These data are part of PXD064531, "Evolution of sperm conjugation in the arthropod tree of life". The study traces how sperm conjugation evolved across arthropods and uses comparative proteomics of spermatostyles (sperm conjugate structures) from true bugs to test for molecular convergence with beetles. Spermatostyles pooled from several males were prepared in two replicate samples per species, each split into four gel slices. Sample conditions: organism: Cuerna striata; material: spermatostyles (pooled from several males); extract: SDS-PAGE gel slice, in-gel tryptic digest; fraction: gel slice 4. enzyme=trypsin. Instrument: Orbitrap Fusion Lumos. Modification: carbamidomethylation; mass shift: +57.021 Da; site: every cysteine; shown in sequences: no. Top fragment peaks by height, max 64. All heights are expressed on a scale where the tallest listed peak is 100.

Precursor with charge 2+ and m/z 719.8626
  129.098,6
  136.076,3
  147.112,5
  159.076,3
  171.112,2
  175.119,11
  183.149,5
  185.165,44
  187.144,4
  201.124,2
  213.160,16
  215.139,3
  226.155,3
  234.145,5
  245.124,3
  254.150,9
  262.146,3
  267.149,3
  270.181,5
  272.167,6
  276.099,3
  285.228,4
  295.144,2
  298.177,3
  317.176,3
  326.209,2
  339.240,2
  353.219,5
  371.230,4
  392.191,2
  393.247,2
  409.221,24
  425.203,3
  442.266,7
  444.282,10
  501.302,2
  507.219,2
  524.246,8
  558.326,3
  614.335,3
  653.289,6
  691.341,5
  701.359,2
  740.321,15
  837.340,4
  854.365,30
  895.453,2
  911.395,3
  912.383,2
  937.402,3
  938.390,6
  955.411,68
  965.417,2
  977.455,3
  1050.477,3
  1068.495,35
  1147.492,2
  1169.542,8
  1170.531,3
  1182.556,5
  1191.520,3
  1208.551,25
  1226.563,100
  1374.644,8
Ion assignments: 175.119 [y1 +R]; 409.221 [y3 +FS]; 524.246 [y4 +D]; 653.289 [y5 +E]; 740.321 [y6 +S]; 854.365 [y7 +N]; 955.411 [y8 +T]; 1068.495 [y9 +L]; 1169.542 [y10 +T]; 1226.563 [y11 +G]; 213.160 [b2 +VI]; 270.181 [b3 +G]; 371.230 [b4 +T]; 245.124 [y2-NH3]; 392.191 [y3-NH3]; 507.219 [y4-NH3]; 837.340 [y7-NH3]; 937.402 [y8-H2O]; 938.390 [y8-NH3]; 1050.477 [y9-H2O]; 1208.551 [y11-H2O]; 353.219 [b4-H2O]; 185.165 [a2]; 159.076 [int GT]; 171.112 [int IG]; 187.144 [int TL-CO]; 215.139 [int TL]
Sequence: VIGTLTNSEDFSR (0.99)
Modifications: none | Theoretical neutral mass: 1437.7100 Da | Matched intensity: 76% | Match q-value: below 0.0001